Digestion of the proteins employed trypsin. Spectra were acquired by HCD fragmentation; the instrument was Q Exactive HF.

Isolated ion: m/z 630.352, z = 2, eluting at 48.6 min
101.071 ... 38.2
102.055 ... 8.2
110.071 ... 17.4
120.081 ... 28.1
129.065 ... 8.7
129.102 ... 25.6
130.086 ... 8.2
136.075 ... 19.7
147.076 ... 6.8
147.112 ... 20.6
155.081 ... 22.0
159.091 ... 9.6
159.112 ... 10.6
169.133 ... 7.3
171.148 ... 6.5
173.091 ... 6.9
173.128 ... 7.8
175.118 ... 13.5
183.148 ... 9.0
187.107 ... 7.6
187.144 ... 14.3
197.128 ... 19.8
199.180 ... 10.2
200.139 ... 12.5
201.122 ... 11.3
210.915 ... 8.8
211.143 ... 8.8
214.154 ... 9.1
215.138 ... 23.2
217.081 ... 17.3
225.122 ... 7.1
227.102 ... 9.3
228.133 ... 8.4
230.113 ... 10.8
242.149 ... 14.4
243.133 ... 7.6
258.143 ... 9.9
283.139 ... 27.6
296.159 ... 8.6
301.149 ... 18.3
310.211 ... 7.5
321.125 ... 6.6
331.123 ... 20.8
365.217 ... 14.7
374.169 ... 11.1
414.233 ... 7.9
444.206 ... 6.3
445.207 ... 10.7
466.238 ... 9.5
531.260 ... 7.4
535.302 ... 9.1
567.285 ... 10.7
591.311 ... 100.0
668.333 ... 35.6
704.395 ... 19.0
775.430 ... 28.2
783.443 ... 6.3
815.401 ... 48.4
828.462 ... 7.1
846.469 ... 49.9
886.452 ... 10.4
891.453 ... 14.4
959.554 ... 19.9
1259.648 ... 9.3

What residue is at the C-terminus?
Lysine, K.

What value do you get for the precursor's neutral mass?
1258.689 Da, the result of (m/z minus 1.00728) times 2.

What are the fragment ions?
101.071 → immonium Q
102.055 → immonium E
120.081 → immonium F
129.102 → y1-H2O
130.086 → y1-NH3
147.112 → y1
155.081 → b2-H2O
173.091 → b2
200.139 → y2-H2O
201.122 → y2-NH3
283.139 → b3-H2O
301.149 → b3
365.217 → y3
374.169 → int. PEF
414.233 → b4
445.207 → int. PEFA
535.302 → y10-H2O(2+)
591.311 → y5
704.395 → y6
775.430 → y7
828.462 → y8-H2O
846.469 → y8
959.554 → y9

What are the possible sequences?
ATQLAAIPEFAK, probability 99%